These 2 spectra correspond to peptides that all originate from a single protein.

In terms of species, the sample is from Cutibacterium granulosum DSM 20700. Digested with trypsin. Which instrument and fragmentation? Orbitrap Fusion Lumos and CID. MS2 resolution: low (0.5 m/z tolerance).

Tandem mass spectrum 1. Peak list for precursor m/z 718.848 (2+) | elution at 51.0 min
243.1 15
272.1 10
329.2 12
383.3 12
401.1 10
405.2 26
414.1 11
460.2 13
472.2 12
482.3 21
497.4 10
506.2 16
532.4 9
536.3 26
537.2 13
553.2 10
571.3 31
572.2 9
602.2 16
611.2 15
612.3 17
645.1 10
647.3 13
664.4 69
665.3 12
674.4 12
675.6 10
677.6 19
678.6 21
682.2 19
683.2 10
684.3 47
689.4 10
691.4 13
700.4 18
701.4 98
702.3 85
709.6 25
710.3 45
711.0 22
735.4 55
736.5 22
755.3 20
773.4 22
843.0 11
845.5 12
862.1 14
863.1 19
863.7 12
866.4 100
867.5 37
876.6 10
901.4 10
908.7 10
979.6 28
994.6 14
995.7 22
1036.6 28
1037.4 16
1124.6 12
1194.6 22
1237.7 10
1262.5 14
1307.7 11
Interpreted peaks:
ion	m/z
y3 +TER	405.2
y4 +M	536.3
y5 +Q	664.4
y6 +A	735.4
y7 +M	866.4
y8 +L	979.6
y9 +G	1036.6
y11 +AS	1194.6
b2 +LE	243.1
b4 +AS	401.1
b6 +GL	571.3
b8 +MA	773.4
b9 +Q	901.4
b12 +MTE	1262.5
y5-NH3	647.3
b4-H2O	383.3
b7-H2O	684.3
a7	674.4
precursor-H2O^2	710.3
b6 isotope	572.2
y5 isotope	665.3
y6 isotope	736.5
y7 isotope	867.5
Putative peptide: LEASGLMAQMTER
P(correct): 99%

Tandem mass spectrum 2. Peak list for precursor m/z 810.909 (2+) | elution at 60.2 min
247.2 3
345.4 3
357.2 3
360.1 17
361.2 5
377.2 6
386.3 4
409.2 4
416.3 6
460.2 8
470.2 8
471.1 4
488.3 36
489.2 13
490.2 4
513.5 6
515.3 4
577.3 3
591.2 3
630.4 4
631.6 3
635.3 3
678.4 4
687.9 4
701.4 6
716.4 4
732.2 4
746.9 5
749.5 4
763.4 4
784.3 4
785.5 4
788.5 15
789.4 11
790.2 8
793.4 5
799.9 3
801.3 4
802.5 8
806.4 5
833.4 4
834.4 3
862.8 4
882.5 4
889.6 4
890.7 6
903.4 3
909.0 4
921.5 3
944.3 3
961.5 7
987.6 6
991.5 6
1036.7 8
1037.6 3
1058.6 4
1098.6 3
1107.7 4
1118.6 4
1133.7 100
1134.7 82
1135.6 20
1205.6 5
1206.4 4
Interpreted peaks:
ion	m/z
y3 +AVR	345.4
y4 +A	416.3
y5 +V	515.3
y6 +D	630.4
y7 +A	701.4
y8 +S	788.5
y9 +T	889.6
y10 +F	1036.7
y11 +P	1133.7
y13^2 +LQ	687.9
b2 +MD	247.2
b3 +L	360.1
b4 +Q	488.3
b7 +PFT	833.4
b9 +SA	991.5
b11 +DV	1205.6
b4-H2O	470.2
b8-NH3	903.4
a4	460.2
b3 isotope	361.2
b4 isotope	489.2
b7 isotope	834.4
y10 isotope	1037.6
y11 isotope	1134.7
b11 isotope	1206.4
Putative peptide: MDLQPFTSADVAAVR
P(correct): 99%

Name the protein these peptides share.
Septum formation initiator family protein (H641_09220, U1F748).

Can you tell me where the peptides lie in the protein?
MDLQPFTSADVAAVR (1-15), LEASGLMAQMTER (70-82).

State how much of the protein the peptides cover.
The protein has 228 residues and they cover 28 of them (12%).